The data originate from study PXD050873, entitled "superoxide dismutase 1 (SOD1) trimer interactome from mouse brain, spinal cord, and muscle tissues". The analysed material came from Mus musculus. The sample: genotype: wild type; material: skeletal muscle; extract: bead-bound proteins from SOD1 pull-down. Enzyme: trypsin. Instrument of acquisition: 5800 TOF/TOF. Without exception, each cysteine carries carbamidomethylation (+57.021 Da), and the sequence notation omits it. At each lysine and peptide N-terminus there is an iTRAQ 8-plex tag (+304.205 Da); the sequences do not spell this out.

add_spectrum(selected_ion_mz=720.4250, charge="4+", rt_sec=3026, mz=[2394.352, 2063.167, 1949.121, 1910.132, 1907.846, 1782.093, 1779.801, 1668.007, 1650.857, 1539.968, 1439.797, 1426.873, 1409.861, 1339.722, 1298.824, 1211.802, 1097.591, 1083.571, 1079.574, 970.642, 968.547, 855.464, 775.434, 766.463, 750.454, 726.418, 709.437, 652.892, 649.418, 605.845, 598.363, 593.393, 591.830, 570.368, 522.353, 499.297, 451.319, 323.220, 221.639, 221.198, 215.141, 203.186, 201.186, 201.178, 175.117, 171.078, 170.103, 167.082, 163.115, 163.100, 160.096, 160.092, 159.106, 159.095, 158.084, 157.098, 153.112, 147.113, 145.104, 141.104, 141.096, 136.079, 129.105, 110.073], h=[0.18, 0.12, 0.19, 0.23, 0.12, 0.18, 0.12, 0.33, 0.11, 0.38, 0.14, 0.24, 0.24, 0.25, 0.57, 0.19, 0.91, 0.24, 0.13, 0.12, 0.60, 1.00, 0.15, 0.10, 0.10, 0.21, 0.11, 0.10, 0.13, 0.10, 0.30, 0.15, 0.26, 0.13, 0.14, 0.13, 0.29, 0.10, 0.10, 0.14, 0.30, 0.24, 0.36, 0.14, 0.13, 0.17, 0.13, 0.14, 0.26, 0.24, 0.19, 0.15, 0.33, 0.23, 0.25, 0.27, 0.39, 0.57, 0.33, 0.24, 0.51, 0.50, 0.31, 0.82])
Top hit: HGVQELEIELQSQLSKK
P(correct): 0.99
Other contenders: none in contention
Chemical formula: C106[13C]21H216N33[15N]3O38 | Precursor mass error: +0.6 ppm | Intensity explained: 44% | Stretches of unproven order: Q13-L14, S15-K16
Assigned peaks: 855.464 b5, 1097.591 b7, 110.073 Imm-H, 968.547 b6, 1298.824 y6, 1539.968 y8, 598.363 b3, 451.319 y1, 157.098 GV internal, 1339.722 b9, 1409.861 y7-NH3, 1426.873 y7, 726.418 b4, 1211.802 y5, 1782.093 y10, 1079.574 b7-H2O, 570.368 a3, 499.297 b2, 970.642 y3, 1650.857 b12-NH3, 221.639 b1^2+, 605.845 b8^2+